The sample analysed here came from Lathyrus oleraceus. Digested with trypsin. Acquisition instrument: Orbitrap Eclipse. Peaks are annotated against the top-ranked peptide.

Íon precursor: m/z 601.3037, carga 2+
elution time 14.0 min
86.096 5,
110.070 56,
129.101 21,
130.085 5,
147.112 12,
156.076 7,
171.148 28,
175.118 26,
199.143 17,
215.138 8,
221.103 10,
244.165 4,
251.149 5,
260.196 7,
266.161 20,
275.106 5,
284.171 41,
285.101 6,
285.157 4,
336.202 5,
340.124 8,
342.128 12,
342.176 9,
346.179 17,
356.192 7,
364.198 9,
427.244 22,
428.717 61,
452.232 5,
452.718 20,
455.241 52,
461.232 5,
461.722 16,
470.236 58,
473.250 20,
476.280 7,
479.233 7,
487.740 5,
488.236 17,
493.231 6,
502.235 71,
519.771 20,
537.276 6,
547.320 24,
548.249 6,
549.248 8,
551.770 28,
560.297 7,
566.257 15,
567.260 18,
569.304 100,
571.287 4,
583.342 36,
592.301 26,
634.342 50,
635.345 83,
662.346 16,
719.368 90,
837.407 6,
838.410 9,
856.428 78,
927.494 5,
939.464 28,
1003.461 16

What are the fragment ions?
y_1 +R (175.12); y_4 +TSI (476.28); y_5 +A (547.32); y_6 +D (662.35); y_7 +G (719.37); y_8 +H (856.43); y_8²⁺ (428.72); y_9 +M(+15.99) (1003.46); y_9²⁺ (502.24); y_10²⁺ +V (551.77); b_2 +VV (199.14); b_3 +M(+15.99) (346.18); y_8-H2O (838.41); y_9-CH4SO (939.46); y_9-CH4SO²⁺ (470.24); y_9-H2O²⁺ (493.23); y_10-CH4SO²⁺ (519.77); a_2 (171.15); p-CH4SO²⁺ (569.30); p-H2O²⁺ (592.30); internal M(+15.99)H (285.10); Imm-L/I (86.10); Imm-H (110.07)

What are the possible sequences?
1. VVM(+15.99)HGDATSIR 0.99

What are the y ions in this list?
y1, y4, y5, y6, y7, y8, y9 and y10.

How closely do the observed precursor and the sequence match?
Calculated m/z: 601.3033; error: +0.6 ppm.

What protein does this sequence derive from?
ABC transporter I member 10 (KIW84_052005, A0A9D4WQY7, Pisum sativum), residues 251 to 261.